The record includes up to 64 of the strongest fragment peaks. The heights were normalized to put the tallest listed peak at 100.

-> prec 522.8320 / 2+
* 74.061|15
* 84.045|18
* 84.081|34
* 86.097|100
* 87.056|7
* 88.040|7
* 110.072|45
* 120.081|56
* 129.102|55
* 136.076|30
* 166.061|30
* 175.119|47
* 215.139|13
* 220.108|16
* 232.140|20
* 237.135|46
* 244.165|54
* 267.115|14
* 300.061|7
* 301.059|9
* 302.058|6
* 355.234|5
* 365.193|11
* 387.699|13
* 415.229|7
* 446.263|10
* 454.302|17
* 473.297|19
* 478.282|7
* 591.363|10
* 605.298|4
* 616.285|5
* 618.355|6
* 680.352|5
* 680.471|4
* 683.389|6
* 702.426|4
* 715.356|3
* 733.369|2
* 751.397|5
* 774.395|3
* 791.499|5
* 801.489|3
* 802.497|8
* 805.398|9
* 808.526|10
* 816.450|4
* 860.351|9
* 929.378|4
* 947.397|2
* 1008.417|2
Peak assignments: 244.165 -> y2; 454.302 -> y4; 680.471 -> y6; 808.526 -> y7; 473.297 -> y8^2; 237.135 -> b2; 365.193 -> b3; 478.282 -> b4; 591.363 -> b5; 129.102 -> y1-18; 791.499 -> y7-17; 355.234 -> internal QLL; 84.045 -> imm(Q-17); 84.081 -> imm(K-17); 86.097 -> imm(L/I); 110.072 -> imm(H)
Proposed peptide: VHQLLPLPK
Confidence: 99%
Runners-up: -
Modifications: none; Molecular formula: C50H85N13O11; Monoisotopic mass: 1043.6492 Da; Precursor error: +0.3 ppm; Share of listed intensity explained: 53%; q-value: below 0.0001

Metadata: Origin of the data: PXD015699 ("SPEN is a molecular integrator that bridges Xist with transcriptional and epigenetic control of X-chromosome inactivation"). Organism: Mus musculus. Recorded for this sample: material: nuclear extract; extract: GFP-trap immunoprecipitate. Digestion enzyme: trypsin. Fragmentation: HCD; instrument: Q Exactive HF-X.